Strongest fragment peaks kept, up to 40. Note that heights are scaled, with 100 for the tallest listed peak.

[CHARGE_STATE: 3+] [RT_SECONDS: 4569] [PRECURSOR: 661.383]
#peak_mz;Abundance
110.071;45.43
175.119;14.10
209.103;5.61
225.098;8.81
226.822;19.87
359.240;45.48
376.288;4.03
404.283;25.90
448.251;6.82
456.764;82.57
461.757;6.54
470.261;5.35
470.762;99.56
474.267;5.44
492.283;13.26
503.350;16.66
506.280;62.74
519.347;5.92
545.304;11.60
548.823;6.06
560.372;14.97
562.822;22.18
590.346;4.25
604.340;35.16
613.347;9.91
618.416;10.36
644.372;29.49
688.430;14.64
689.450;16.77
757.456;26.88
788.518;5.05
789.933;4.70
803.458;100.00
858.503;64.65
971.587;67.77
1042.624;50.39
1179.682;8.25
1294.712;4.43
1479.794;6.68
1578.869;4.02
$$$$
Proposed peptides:
#1 [TMTpro]-VVGQDHALTIVADAIR (confidence 99%)
Modified residues: a TMTpro tag on the N-terminus; Chemical formula: C81[13C]7H149N23[15N]2O26; Monoisotopic mass: 1981.1281 Da; Intensity explained: 82%; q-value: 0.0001; Taxon: Bdellovibrio bacteriovorus; Measured neutral mass: 1981.127 Da; Order not fixed by the main ion series: A14-I15
Annotation: {"175.119": "y1", "359.240": "y3", "474.267": "y4", "545.304": "y5", "644.372": "y6", "757.456": "y7", "858.503": "y8", "971.587": "y9", "1042.624": "y10", "1179.682": "y11", "590.346": "y11^2+", "1294.712": "y12", "1479.794": "y14", "1578.869": "y15", "789.933": "y15^2+", "404.283": "b1", "503.350": "b2", "560.372": "b3", "688.430": "b4", "803.458": "b5", "470.762": "b6^2+", "506.280": "b7^2+", "562.822": "b8^2+", "613.347": "b9^2+", "461.757": "b6-H2O^2+", "604.340": "b9-H2O^2+", "376.288": "a1", "209.103": "int HA", "110.071": "imm H"}

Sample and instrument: Organism: Bdellovibrio bacteriovorus HD100. Conditions of this sample: strain: HD100 and K-12 MG1655; material: cell pellet; genotype: wild type; medium: Ca/HEPES buffer. The protein sample was treated with trypsin for digestion. Data acquired on Orbitrap Fusion Lumos.